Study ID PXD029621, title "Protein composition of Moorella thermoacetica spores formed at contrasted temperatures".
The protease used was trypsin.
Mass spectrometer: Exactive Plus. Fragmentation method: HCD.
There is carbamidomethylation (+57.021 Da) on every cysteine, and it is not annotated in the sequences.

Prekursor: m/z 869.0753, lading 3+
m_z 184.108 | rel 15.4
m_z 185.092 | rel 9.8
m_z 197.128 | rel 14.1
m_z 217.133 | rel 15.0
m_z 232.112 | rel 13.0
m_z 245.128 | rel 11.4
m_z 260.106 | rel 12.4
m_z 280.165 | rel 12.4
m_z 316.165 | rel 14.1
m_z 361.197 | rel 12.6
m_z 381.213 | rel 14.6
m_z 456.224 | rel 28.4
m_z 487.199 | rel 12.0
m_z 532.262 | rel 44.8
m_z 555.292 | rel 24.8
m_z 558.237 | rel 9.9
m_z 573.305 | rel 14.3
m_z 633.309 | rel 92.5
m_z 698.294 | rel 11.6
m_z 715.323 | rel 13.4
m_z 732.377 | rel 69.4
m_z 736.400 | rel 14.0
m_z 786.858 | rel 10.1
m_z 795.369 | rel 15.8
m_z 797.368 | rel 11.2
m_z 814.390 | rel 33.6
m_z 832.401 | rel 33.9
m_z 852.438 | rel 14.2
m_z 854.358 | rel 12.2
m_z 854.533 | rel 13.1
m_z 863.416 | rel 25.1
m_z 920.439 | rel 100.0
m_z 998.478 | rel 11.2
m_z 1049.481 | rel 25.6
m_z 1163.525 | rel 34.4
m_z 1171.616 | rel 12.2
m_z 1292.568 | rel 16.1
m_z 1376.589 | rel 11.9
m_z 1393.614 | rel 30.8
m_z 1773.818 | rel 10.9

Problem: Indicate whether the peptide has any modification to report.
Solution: Negative.

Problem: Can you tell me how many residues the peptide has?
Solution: Length: 24 residues.

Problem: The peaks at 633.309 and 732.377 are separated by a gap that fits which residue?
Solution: Subtraction gives 99.068, which matches the residue mass of valine (V) (99.068).

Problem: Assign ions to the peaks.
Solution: 185.092 internal-PS, 197.128 internal-VP, 217.133 internal-PF-CO, 232.112 a2, 245.128 internal-PF, 260.106 b2, 316.165 internal-PFA, 361.197 y2, 381.213 internal-VPSP, 487.199 b4-NH3, 532.262 y4, 558.237 b5-NH3, 573.305 internal-PFAGTV, 633.309 y5, 715.323 b7-H2O, 732.377 y6, 786.858 y14-NH3 2+, 795.369 y14 2+, 814.390 b8-H2O, 832.401 b8, 863.416 y7, 920.439 y8, 998.478 b10-H2O, 1049.481 y9, 1163.525 y10, 1292.568 y11, 1376.589 y12-NH3, 1393.614 y12, 1773.818 y16

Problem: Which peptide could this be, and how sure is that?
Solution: QMPFAGTVPSPVTENEGMVTGNWR
Assignment confidence: 0.99

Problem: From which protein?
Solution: Oxalate oxidoreductase subunit delta (Moth_1593, Q2RI40), residues 227 to 250; number of other genes with the same peptide: 1.

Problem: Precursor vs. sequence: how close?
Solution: Expected m/z 869.0773; deviation -2.3 ppm.

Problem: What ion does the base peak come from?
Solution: The ion observed at m/z 920.439 is y8. It represents the last 8 residues (GMVTGNWR), charge 1+.